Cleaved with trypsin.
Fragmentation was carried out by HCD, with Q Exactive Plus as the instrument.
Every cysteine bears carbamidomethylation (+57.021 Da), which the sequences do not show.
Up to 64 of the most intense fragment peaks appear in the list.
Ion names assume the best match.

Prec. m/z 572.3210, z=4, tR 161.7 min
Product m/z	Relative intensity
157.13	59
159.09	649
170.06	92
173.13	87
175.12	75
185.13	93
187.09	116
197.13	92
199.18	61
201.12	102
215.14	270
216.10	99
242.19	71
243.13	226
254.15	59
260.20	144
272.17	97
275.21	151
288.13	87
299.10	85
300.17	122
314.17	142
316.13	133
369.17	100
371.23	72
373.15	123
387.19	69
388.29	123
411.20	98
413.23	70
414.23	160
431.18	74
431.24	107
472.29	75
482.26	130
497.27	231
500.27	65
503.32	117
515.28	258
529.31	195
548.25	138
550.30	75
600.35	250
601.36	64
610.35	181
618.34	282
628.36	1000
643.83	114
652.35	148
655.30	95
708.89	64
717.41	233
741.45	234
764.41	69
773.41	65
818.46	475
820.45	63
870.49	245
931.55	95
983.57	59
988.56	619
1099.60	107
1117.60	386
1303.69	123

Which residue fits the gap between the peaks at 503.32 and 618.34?
Spacing 115.02 -> aspartate (D), residue mass 115.03.

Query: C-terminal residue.
Lysine [K].

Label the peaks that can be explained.
275.21 y2
388.29 y3
503.32 y4
618.34 y5
717.41 y6
818.46 y7
931.55 y8
988.56 y9
1117.60 y10
1303.69 y11
652.35 y11++
708.89 y12++
773.41 y13++
414.23 b4
515.28 b5
628.36 b6
741.45 b7
371.23 b7++
870.49 b8
983.57 b9
1099.60 y10-H2O
550.30 y10-H2O++
643.83 y11-NH3++
764.41 y13-H2O++
497.27 b5-H2O
610.35 b6-H2O
173.13 internal TV-CO
197.13 internal LT-H2O
201.12 internal TV
215.14 internal LT
242.19 internal IK
243.13 internal IE
272.17 internal LW-CO
288.13 internal WE-CO
300.17 internal LW
316.13 internal WE
373.15 internal WEG
387.19 internal N[Deamidated]GLT
431.18 internal TVDD
159.09 W immonium

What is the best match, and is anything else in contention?
- KN[Deamidated]GLTLIELWEGLTVDDIKK [0.95]

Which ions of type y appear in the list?
y2, y3, y4, y5, y6, y7, y8, y9, y10, y11, y12 and y13.

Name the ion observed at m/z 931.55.
That's y8 at m/z 931.55, in other words the last 8 residues (LTVDDIKK), charge 1+.

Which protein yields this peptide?
Succinyl-CoA:3-ketoacid coenzyme A transferase 1, mitochondrial (Oxct1, Q9D0K2), residues 481 to 500.